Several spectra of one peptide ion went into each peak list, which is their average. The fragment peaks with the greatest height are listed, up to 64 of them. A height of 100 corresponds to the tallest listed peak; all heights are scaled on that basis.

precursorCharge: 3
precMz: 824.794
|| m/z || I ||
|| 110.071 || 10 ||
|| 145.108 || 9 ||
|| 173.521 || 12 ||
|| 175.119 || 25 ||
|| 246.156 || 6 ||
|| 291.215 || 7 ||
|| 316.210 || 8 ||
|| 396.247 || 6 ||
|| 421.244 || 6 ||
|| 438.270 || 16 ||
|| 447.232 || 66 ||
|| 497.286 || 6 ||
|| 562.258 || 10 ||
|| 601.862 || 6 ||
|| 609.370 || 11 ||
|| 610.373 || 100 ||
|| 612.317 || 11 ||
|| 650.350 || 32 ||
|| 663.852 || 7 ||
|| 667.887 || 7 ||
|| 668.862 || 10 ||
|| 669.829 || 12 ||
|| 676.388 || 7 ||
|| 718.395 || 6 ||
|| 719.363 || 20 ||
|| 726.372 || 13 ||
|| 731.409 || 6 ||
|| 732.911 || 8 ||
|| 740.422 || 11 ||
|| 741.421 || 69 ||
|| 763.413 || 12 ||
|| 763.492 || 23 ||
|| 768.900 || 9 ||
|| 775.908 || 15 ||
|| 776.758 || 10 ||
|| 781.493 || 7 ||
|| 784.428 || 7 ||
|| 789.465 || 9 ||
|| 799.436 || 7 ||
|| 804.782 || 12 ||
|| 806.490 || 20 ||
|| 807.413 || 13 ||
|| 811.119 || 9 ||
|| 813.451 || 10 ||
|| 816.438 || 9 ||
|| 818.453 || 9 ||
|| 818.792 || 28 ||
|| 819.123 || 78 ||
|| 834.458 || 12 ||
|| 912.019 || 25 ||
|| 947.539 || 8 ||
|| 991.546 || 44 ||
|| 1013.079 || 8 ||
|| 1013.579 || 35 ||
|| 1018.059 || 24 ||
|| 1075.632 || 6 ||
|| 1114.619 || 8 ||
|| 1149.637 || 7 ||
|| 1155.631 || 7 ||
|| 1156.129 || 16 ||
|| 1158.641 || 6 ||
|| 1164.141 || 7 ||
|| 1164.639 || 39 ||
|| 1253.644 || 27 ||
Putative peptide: (+144.10)-HRPDLIDFDK(+144.10)LK(+144.10)DSNAR, probability 99%
Modified residues: an iTRAQ 4-plex tag on the N-terminus, an iTRAQ 4-plex tag on K10 and an iTRAQ 4-plex tag on K12
Molecular formula: C100[13C]9H178N31[15N]3O31
Monoisotopic mass: 2471.3610 Da
Matched intensity: 60%
Cleavages seen: 11 of 16
Peak annotations: 110.071 imm(H), 145.108 whole tag, 175.119 y1+, 246.156 y2+, 421.244 b2-NH3+, 438.270 b2+, 447.232 y4+, 562.258 y5+, 601.862 y8-NH3++, 610.373 y8++, 650.350 b4+, 667.887 y9++, 732.911 y10-NH3++, 741.421 y10++, 818.792 p-H2O+++, 819.123 p-NH3+++, 834.458 y6+, 912.019 y13++, 947.539 y7+, 991.546 b7+, 1013.579 b13++, 1018.059 y15++, 1149.637 b16++, 1253.644 b9+

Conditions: This sample is of Plasmodium falciparum origin. The experiment used HCD for fragmentation.